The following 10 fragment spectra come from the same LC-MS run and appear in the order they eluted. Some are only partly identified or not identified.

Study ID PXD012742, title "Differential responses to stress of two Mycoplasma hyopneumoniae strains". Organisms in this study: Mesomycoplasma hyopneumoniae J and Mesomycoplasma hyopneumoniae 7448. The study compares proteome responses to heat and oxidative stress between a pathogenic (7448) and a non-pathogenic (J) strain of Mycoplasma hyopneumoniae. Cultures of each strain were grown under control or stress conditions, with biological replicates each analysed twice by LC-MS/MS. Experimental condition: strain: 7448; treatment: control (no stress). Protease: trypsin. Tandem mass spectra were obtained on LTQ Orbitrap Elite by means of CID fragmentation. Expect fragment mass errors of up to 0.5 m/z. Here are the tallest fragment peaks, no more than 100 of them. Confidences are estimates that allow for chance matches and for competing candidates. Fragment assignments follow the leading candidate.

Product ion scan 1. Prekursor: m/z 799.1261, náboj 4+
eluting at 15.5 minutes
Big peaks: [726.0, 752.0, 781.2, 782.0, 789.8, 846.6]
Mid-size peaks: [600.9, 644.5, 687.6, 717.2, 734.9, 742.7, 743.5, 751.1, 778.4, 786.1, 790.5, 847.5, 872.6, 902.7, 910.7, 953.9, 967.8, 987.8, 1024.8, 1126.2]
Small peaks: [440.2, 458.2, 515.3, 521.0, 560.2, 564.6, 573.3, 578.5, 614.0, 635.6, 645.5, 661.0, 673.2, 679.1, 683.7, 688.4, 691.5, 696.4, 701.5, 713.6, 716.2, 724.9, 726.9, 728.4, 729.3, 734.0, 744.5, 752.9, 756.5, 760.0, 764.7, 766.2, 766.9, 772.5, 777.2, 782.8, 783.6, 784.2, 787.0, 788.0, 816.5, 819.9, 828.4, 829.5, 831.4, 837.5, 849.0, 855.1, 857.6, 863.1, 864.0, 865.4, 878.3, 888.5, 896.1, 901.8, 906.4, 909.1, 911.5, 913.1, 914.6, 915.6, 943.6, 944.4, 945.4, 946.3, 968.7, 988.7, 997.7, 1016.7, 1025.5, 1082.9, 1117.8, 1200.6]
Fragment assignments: 778.4 (y7), 915.6 (y8), 1200.6 (y11), 600.9 (y11^2), 644.5 (y12^2), 726.0 (y13^2), 789.8 (y14^2), 846.6 (y15^2), 910.7 (y16^2), 967.8 (y17^2), 1024.8 (y18^2), 1126.2 (y20^2), 751.1 (y20^3), 943.6 (b8), 752.0 (b13^2), 872.6 (b15^2), 953.9 (b16^2)
Call: SKLENENQSDNN[Deamidated]QIQYSPSTHSLTTNSR
Conf.: 25%
Lower-ranked matches: SKLENENQSDNNQ[Deamidated]IQYSPSTHSLTTNSR (20%); SKLENENQSDN[Deamidated]NQIQYSPSTHSLTTNSR (15%); SKLEN[Deamidated]ENQSDNNQIQYSPSTHSLTTNSR (15%); none of these (25%)

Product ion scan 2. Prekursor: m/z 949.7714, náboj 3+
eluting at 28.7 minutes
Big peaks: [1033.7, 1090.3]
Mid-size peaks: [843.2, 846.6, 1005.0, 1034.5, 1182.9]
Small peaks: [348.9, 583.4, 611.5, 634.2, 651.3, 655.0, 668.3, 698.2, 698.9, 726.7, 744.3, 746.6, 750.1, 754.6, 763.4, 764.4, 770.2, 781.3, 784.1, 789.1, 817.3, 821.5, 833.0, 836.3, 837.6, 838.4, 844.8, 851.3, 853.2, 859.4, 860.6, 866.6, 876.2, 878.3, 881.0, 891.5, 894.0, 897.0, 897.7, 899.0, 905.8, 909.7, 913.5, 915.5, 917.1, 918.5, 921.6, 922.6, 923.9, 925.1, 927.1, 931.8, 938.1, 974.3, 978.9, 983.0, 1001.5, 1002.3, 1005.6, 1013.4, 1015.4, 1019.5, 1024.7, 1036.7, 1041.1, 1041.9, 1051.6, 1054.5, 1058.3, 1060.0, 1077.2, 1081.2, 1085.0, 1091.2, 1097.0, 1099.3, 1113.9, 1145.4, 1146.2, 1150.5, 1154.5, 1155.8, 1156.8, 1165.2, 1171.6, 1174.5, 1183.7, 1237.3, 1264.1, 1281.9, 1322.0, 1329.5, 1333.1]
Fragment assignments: 846.6 (y15^2), 1005.6 (y18^2), 1033.7 (y19^2), 1090.3 (y20^2), 1182.9 (y22^2), 668.3 (b6), 781.3 (b7)
Call: GFDYGQIGDTTPQASN[Deamidated]PQDRVGM[Oxidation]TFK
Conf.: 45%
Lower-ranked matches: GFDYGQIGDTTPQASNPQ[Deamidated]DRVGM[Oxidation]TFK (20%); GFDYGQIGDTTPQ[Deamidated]ASNPQDRVGM[Oxidation]TFK (15%); GFDYGQIGDTTPQASNPQDRVGM[Oxidation]TFK isolated at M+1 (5%)
Protein's organism: Mesomycoplasma hyopneumoniae

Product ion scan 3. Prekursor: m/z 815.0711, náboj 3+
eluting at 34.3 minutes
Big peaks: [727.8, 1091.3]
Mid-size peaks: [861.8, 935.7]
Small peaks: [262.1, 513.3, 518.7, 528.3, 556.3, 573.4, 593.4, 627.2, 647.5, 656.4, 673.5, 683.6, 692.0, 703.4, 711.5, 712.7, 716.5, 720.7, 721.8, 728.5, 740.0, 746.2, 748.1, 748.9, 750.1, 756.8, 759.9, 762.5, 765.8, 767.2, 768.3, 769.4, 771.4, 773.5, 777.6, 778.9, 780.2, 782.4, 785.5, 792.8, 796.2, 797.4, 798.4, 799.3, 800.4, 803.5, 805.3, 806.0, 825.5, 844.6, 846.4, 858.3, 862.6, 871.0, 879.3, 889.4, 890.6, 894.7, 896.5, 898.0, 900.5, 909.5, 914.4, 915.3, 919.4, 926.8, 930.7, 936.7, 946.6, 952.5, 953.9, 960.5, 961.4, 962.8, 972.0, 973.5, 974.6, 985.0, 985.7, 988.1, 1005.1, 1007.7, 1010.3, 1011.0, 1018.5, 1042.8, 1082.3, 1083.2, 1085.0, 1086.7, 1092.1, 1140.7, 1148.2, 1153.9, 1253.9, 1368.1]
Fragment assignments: 748.1 (y13^2), 935.7 (y16^2), 985.0 (y17^2), 1042.8 (y18^2), 1091.3 (y19^2), 727.8 (y19^3), 262.1 (b2), 573.4 (b5), 800.4 (y7-18), 953.9 (b17-18^2), 861.8 (y15^2 or b15-18^2)
Call: FNPDVFLDGTINYQDQGKDKK isolated at M+1
Conf.: 90%
Lower-ranked matches: FNPDVFLDGTIN[Deamidated]YQDQGKDKK (5%)
PTMs: none
Chemical formula: C109H164N28O36
Theoretical neutral mass: 2441.1863 Da
Explained intensity: 56%
Bonds covered: 5 of 20
Protein's organism: Mesomycoplasma hyopneumoniae
Order not fixed by the main ion series: F1-N2, F6-D8, G9-K21

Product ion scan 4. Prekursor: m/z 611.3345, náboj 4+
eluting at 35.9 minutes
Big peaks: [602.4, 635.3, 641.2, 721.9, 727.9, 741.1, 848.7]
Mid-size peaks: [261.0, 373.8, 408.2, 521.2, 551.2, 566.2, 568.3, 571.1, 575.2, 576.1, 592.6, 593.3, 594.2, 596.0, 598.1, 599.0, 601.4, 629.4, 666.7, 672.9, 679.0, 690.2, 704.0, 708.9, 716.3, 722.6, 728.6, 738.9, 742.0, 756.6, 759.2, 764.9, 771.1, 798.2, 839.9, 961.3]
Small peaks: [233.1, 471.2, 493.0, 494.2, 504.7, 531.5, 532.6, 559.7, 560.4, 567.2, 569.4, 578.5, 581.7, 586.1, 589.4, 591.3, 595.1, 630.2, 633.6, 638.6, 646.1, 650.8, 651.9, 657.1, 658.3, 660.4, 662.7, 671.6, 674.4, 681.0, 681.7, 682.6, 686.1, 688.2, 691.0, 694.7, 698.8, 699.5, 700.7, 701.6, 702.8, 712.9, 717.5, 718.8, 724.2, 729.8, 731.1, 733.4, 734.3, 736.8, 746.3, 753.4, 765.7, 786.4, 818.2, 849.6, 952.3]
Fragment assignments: 575.2 (y5), 690.2 (y12^2), 741.1 (y13^2), 798.2 (y14^2), 848.7 (y15^2), 566.2 (y15^3), 641.2 (y17^3), 727.9 (y19^3), 261.0 (b2), 408.2 (b3), 521.2 (b4), 746.3 (b6), 961.3 (b8 or y17^2)
Call: MEFLPQTNTNQAIIKHFPLAK isolated at M+1
Conf.: 85%
Lower-ranked matches: MEFLPQTN[Deamidated]TNQAIIKHFPLAK (10%)
PTMs: none
Chemical formula: C112H177N29O30S
Theoretical neutral mass: 2440.2937 Da
Explained intensity: 26%
Bonds covered: 8 of 20
Protein's organism: Mesomycoplasma hyopneumoniae
Order not fixed by the main ion series: M1-E2, P5-Q6, N10-H16, F17-K21

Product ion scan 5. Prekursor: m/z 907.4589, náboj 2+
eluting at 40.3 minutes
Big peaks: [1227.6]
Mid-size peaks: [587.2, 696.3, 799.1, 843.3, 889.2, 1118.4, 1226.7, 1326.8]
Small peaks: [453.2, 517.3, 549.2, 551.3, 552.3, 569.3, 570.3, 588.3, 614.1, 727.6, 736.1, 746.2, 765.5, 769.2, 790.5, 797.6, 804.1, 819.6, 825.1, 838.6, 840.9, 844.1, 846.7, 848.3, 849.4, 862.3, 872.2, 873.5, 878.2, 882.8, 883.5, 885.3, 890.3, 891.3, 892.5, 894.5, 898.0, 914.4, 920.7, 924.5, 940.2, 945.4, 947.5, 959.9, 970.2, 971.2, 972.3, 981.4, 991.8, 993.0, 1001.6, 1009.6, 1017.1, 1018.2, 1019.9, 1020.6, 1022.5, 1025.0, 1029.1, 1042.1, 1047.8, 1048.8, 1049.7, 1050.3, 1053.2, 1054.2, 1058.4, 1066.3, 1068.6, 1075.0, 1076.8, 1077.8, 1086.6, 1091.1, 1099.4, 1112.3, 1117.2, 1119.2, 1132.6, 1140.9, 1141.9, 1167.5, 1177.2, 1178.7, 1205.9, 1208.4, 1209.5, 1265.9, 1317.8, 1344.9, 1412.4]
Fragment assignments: 549.2 (y4), 696.3 (y5), 843.3 (y6), 914.4 (y7), 1226.7 (y10), 587.2 (b6), 569.3 (b6-18), 588.3 (b6 M+1)
Call: SSQGQVPQSAFFFQVR isolated at M+1
Conf.: 45%
Lower-ranked matches: SSQGQVPQ[Deamidated]SAFFFQVR (40%)
Protein's organism: Mesomycoplasma hyopneumoniae

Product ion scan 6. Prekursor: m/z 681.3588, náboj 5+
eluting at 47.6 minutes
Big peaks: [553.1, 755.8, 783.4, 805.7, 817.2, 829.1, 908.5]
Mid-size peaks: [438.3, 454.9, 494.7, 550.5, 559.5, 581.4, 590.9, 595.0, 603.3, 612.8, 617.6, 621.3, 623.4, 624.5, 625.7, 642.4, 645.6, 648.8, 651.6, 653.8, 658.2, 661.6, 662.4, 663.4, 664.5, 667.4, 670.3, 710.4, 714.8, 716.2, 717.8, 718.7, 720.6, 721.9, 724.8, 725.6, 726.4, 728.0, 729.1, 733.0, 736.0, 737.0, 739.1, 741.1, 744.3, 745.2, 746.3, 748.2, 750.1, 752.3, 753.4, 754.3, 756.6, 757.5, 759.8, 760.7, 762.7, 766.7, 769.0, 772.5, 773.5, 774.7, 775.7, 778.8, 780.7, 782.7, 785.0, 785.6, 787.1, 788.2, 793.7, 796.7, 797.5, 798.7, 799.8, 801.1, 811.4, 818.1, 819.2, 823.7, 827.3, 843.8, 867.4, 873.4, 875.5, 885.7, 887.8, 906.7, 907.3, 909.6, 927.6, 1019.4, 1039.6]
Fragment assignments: 623.4 (y5), 811.4 (y7), 908.5 (y8), 1039.6 (y9), 817.2 (y15^2), 805.7 (y22^3), 875.5 (b8), 829.1 (b15^2), 553.1 (b15^3), 885.7 (b16^2), 755.8 (b21^3), 724.8 (b13^2 or y6), 909.6 (y8 M+1)
Call: ALEHHSEAIEALFAHIPGLKVVMPSTPYDTK isolated at M+1
Conf.: 99%
PTMs: none
Chemical formula: C155H241N39O45S
Theoretical neutral mass: 3400.7489 Da
Explained intensity: 25%
Bonds covered: 9 of 30
Protein's organism: Mesomycoplasma hyopneumoniae
Order not fixed by the main ion series: A1-A8, E10-H15, P17-V21, S25-T26, P27-K31

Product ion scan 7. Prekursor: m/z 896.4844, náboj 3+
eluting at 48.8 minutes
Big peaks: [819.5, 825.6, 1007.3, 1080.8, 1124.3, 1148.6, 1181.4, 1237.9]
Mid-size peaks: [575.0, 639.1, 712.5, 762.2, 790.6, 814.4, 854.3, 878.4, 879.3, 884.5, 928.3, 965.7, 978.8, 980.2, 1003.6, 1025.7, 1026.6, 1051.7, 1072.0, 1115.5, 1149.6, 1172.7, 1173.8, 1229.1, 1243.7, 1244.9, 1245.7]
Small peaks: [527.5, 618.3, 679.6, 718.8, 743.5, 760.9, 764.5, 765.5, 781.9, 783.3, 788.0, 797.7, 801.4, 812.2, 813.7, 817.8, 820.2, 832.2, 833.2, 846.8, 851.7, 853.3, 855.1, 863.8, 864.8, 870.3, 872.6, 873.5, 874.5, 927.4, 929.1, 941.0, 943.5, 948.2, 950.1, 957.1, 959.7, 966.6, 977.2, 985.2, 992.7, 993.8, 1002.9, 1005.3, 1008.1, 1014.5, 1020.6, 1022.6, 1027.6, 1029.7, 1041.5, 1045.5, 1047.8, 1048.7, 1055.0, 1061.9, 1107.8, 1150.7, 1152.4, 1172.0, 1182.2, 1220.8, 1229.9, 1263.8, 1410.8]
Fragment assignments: 1051.7 (y10), 1148.6 (y11), 575.0 (y11^2), 639.1 (y12^2), 712.5 (y13^2), 762.2 (y14^2), 790.6 (y15^2), 928.3 (y17^2), 978.8 (y18^2), 1007.3 (y19^2), 1080.8 (y20^2), 1124.3 (y21^2), 1181.4 (y22^2), 1237.9 (y23^2), 825.6 (y23^3), 1263.8 (b12), 1410.8 (b13), 814.4 (b8-18), 1245.7 (b12-18), 854.3 (b16^2 or y16^2), 1149.6 (y11 M+1)
Call: LVINSFGTFQGVFKPASSSFNPLTK isolated at M+1
Conf.: 95%
PTMs: none
Chemical formula: C126H192N30O35
Theoretical neutral mass: 2685.4166 Da
Explained intensity: 53%
Bonds covered: 13 of 24
Protein's organism: Mesomycoplasma hyopneumoniae
Order not fixed by the main ion series: L1-V2, F9-Q10, A16-K25

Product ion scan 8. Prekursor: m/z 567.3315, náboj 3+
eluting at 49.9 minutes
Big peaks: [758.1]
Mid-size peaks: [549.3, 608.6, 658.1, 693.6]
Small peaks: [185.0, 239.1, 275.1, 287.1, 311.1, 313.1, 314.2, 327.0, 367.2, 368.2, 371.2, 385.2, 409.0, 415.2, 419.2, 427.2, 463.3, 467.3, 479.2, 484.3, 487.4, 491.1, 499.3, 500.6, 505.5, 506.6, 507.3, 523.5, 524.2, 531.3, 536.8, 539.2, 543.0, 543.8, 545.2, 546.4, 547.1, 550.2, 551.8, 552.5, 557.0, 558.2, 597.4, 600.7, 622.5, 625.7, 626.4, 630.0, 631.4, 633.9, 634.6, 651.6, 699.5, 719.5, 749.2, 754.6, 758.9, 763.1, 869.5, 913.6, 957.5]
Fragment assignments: 551.8 (y10^2), 608.6 (y11^2), 658.1 (y12^2), 693.6 (y13^2), 758.1 (y14^2), 185.0 (b2), 385.2 (b4), 484.3 (b5)
Call: AIEAVLEDLAKITGQK isolated at M+1
Conf.: 99%
PTMs: none
Chemical formula: C75H131N19O25
Theoretical neutral mass: 1697.9564 Da
Explained intensity: 59%
Bonds covered: 5 of 15
Protein's organism: Mesomycoplasma hyopneumoniae
Order not fixed by the main ion series: A1-I2, E7-K16

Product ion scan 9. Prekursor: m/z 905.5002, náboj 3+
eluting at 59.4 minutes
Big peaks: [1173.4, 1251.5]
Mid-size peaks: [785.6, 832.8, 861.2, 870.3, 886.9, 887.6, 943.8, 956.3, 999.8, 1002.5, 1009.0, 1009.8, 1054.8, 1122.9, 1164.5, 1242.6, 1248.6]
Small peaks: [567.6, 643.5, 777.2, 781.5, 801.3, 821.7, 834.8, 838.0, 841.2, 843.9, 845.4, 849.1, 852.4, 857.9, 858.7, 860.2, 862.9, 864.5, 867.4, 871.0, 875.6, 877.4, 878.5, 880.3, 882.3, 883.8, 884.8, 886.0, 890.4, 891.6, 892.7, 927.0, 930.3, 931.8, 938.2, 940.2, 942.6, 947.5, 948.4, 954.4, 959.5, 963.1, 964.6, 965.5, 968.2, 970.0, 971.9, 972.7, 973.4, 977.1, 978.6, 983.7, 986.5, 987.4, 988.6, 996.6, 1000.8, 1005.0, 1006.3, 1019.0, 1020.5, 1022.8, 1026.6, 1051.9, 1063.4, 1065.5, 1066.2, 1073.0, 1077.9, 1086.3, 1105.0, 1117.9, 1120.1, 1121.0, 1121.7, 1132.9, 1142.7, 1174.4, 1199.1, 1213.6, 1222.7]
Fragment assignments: 785.6 (y7), 999.8 (y9), 943.8 (y17^2), 1009.0 (y18^2), 1173.4 (y21^2), 1251.5 (y23^2), 1248.6 (b23^2), 1054.8 (b20-18^2), 1000.8 (y9 M+1)
Call: IVGVTN[Deamidated]LMDENEIKSALTPVLKELS
Conf.: 85%
Lower-ranked matches: none of these (15%)
PTMs: deamidation on N6
Chemical formula: C119H204N28O41S
Theoretical neutral mass: 2713.4459 Da
Mass error: +12.1 ppm
Explained intensity: 30%
Bonds covered: 7 of 24
Protein's organism: Mesomycoplasma hyopneumoniae
Order not fixed by the main ion series: I1-V2, G3-V4, T5-L7, D9-A16, L17-T18, P19-E23, L24-S25

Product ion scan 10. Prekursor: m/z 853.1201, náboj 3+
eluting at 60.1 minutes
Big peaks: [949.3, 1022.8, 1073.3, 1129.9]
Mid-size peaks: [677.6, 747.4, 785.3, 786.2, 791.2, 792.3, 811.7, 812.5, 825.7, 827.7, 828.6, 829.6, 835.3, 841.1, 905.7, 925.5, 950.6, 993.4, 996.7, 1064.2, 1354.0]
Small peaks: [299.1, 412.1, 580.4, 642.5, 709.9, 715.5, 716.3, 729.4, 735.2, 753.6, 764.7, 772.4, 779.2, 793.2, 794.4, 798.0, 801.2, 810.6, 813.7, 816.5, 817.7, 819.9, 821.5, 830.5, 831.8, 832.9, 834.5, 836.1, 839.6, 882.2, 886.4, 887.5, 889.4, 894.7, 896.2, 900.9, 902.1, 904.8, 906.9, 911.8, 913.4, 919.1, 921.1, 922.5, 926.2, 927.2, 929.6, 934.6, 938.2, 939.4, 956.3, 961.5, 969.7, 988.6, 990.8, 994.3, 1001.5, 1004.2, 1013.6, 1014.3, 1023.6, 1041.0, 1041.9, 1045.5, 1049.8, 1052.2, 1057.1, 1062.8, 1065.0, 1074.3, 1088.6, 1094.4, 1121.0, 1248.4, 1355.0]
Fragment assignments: 812.5 (y6), 925.5 (y7), 996.7 (y8), 677.6 (y11^2), 792.3 (y13^2), 827.7 (y14^2), 905.7 (y16^2), 949.3 (y17^2), 1022.8 (y18^2), 1073.3 (y19^2), 1129.9 (y20^2), 791.2 (y21^3), 747.4 (b7), 1088.6 (b11), 1064.2 (y19-18^2), 729.4 (b7-18), 813.7 (y6 M+1)
Call: ANLLTM[Oxidation]SVGANDPFLAIFNEFKK isolated at M+1
Conf.: 80%
Lower-ranked matches: ANLLTM[Oxidation]SVGAN[Deamidated]DPFLAIFNEFKK (20%)
Protein's organism: Mesomycoplasma hyopneumoniae